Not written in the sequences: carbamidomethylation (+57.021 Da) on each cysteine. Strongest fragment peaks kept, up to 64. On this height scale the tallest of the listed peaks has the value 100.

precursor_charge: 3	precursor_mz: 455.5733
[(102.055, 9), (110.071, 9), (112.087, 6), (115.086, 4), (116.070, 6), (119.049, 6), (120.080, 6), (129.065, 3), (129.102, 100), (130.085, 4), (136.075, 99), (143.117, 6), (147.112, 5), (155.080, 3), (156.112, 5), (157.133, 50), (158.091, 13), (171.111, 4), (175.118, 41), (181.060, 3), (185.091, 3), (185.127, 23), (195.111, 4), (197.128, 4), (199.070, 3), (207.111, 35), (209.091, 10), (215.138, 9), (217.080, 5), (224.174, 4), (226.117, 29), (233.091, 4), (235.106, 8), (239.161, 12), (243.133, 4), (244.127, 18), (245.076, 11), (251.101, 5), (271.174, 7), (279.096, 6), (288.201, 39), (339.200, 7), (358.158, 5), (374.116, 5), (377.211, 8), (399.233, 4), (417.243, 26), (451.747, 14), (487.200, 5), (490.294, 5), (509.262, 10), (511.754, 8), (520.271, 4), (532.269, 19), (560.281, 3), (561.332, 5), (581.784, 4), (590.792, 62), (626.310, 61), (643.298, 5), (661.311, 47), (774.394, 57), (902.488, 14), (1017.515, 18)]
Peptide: IAYDKLEDEIR
Reliability: high
Other candidates: none close
Elemental formula: C60H97N15O21; Calculated monoisotopic mass: 1363.6983 Da; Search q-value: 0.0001; Stretches of unproven order: none
Labelled peaks: 136.075 immonium Y, 590.792 y9^2, 626.310 y10^2, 774.394 y6, 157.133 a2, 661.311 y5, 175.118 y1, 288.201 y2, 207.111 internal-AY-28, 417.243 y3, 185.127 b2, 532.269 y4, 1017.515 y8, 244.127 internal-DK, 451.747 y7^2, 902.488 y7, 158.091 y1-17, 245.076 internal-ED, 509.262 y8^2, 102.055 immonium E, 215.138 internal-LE-28, 235.106 internal-AY, 271.174 y2-17, 112.087 immonium R-17, 279.096 internal-YD, 358.158 internal-LED, 217.080 internal-ED-28, 374.116 internal-EDE, 487.200 internal-LEDE, 643.298 y5-18, 251.101 internal-YD-28, 520.271 internal-YDKL, 243.133 internal-LE, 399.233 y3-18, 581.784 y9-18^2

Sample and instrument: Biological source: Brugia malayi. Sample details: material: whole worms; time: adult male; treatment: PNGase F deglycosylation in 18O water; extract: total tryptic peptides (no enrichment). Peptides were generated by digestion with trypsin. Which instrument? Q Exactive.